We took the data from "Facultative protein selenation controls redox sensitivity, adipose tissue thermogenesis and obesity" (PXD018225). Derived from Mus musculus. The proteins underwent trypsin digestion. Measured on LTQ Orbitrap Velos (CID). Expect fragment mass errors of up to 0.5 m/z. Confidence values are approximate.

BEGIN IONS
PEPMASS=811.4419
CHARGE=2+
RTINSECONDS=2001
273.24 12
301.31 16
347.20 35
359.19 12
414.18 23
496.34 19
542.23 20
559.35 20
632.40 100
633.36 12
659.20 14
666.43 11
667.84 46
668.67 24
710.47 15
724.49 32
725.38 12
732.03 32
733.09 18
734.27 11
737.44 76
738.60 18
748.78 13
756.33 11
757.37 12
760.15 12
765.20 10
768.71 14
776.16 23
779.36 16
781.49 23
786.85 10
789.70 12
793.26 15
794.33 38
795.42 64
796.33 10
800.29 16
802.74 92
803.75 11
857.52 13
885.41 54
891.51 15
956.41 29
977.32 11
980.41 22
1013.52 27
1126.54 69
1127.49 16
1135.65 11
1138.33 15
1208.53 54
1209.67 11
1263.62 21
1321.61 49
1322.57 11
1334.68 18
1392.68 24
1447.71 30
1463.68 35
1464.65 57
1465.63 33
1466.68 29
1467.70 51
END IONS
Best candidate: [TMT6plex]-ALC[Nethylmaleimide]NEAGLHALR - 0.99
Modified residues: a TMT 6/10/11-plex tag on the N-terminus and N-ethylmaleimide on C3
Mass error: +5.1 ppm
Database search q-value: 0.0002
Source protein: ATPase family gene 2 protein homolog A (Afg2a, Q3UMC0)
Location: 566-577
Observed mass: 1620.869 Da
Order not fixed by the main ion series: none
Fragment ions:
- a1, 273.24
- b1, 301.31
- y3, 359.19
- b2, 414.18
- y4, 496.34
- b9++, 632.40
- y6, 666.43
- b10++, 667.84
- b11++, 724.49
- y7, 737.44
- y7 isotope, 738.60
- b4, 756.33
- precursor-H2O++, 802.74
- b5, 885.41
- b6, 956.41
- y9, 980.41
- b7, 1013.52
- b8, 1126.54
- b8 isotope, 1127.49
- y10, 1208.53
- y10 isotope, 1209.67
- b9, 1263.62
- y11, 1321.61
- y11 isotope, 1322.57
- b10, 1334.68
- b11, 1447.71